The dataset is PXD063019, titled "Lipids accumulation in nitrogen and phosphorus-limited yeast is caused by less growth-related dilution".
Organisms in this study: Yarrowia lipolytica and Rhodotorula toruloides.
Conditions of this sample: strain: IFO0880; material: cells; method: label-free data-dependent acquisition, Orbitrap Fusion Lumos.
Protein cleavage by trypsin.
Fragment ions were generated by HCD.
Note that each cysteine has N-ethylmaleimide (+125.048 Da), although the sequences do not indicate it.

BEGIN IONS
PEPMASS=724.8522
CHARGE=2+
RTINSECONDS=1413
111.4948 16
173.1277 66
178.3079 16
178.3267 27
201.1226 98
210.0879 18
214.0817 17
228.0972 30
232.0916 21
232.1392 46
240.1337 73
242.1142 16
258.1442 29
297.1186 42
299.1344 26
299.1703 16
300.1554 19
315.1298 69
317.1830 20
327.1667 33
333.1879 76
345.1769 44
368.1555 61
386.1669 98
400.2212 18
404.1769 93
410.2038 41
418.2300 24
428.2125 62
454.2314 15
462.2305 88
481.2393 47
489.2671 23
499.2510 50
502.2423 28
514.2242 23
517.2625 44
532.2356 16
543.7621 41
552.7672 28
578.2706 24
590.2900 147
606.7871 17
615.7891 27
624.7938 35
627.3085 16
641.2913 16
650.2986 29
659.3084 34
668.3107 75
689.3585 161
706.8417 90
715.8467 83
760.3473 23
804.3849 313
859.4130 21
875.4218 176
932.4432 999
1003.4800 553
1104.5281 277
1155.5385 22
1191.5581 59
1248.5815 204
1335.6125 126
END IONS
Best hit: ISGSTAGADVQETGR (very strong, 99%)
Theoretical neutral mass: 1447.6903 Da; Precursor mass error: -0.3 ppm; Bonds covered: 13 of 14
Ion assignments: a2 (173.1277); b2 (201.1226); int SGS-H2O (214.0817); int SGS (232.0916); y2 (232.1392); b3-H2O (240.1337); b3 (258.1442); int AGAD (315.1298); a4 (317.1830); b4-H2O (327.1667); y3 (333.1879); b4 (345.1769); b5-H2O (428.2125); y4 (462.2305); a6 (489.2671); b6-H2O (499.2510); y10²⁺ (502.2423); b6 (517.2625); y11-H2O²⁺ (543.7621); y11²⁺ (552.7672); y5 (590.2900); y13-H2O²⁺ (615.7891); y13²⁺ (624.7938); b8-H2O (627.3085); y14-H2O²⁺ (659.3084); y14²⁺ (668.3107); y6 (689.3585); parent-H2O²⁺ (715.8467); b9 (760.3473); y7 (804.3849); b10 (859.4130); y8 (875.4218); y9 (932.4432); y10 (1003.4800); y11 (1104.5281); y12 (1191.5581); y13 (1248.5815); y14 (1335.6125)